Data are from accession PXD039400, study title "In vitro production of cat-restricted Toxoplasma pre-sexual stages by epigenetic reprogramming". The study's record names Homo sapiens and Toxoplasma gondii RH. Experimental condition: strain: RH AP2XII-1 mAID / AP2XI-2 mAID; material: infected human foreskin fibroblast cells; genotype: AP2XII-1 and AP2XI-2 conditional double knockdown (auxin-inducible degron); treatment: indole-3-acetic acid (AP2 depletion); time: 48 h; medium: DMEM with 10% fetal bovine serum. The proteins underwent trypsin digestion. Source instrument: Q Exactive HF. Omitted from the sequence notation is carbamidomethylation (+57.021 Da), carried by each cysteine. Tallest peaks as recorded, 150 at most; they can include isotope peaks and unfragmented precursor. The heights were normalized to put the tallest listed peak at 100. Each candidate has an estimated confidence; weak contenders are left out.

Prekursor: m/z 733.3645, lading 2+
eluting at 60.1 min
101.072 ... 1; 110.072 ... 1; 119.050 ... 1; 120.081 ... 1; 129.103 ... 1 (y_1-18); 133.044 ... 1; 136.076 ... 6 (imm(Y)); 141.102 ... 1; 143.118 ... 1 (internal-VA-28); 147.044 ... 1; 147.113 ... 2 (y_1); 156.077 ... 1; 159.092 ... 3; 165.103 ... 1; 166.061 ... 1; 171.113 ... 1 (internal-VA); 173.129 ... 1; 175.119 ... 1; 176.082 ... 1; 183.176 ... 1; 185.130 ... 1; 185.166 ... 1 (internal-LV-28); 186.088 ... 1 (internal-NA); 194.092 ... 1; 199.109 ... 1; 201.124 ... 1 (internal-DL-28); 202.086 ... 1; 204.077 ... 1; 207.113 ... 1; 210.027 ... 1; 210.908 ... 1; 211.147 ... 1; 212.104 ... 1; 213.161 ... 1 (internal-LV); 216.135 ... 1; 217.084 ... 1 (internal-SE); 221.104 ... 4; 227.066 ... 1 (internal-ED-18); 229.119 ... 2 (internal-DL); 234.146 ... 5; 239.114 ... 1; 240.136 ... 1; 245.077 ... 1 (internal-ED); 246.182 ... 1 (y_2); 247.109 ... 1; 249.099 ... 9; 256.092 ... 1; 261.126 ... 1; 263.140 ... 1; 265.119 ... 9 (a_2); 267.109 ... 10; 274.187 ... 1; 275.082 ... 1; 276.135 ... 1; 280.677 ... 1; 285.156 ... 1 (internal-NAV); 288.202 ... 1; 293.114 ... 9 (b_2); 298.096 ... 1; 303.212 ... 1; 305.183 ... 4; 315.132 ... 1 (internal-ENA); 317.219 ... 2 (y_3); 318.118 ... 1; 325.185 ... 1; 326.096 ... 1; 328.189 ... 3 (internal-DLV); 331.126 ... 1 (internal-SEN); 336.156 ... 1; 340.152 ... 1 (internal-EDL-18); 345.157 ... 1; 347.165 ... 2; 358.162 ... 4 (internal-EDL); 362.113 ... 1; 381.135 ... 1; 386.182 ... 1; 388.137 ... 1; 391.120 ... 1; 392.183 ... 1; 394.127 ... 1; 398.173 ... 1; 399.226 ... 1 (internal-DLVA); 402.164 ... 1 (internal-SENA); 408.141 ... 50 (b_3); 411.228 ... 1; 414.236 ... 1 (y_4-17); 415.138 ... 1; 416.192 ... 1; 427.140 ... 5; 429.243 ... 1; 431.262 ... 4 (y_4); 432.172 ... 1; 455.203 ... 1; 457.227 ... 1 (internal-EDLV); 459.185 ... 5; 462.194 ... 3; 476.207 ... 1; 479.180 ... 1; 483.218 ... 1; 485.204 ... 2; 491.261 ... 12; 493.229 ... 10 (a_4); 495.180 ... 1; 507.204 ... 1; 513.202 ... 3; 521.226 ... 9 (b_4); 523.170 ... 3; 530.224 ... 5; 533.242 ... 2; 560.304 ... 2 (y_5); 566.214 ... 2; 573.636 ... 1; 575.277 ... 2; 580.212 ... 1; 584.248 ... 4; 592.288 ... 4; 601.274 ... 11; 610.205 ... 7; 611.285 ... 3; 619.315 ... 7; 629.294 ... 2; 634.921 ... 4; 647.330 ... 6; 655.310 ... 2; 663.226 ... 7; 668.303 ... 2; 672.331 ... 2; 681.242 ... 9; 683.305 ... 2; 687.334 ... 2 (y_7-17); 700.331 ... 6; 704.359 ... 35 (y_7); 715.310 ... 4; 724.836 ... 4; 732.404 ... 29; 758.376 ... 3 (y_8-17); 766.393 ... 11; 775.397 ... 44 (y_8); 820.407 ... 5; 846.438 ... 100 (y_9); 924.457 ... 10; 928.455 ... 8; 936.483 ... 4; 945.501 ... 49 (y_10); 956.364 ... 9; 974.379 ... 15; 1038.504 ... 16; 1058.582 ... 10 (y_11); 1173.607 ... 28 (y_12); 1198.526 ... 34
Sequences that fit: {"YEDLVAAGSENAVK": "99%"}
Mods: none
Theoretical neutral mass: 1464.7096 Da
Precursor mass error: +3.3 ppm
Matched intensity: 53%
Protein: Obg-like ATPase 1 (BN1205_031520, B9PZI4)
Location: 351-364
Protein's organism: Toxoplasma gondii
Measured neutral mass: 1464.714 Da
Residues the ladder does not order: Y1-E2, G8-S9
Likely also present: EHCNSAFQWASK, 2+, precursor 732.82. Ions: 234.146 (y_2); 267.109 (b_2); 305.183 (y_3); 427.140 (b_3); 491.261 (y_4); 766.393 (y_6); 924.457 (y_8); 974.379 (b_8); 1038.504 (y_9); 1198.526 (y_10)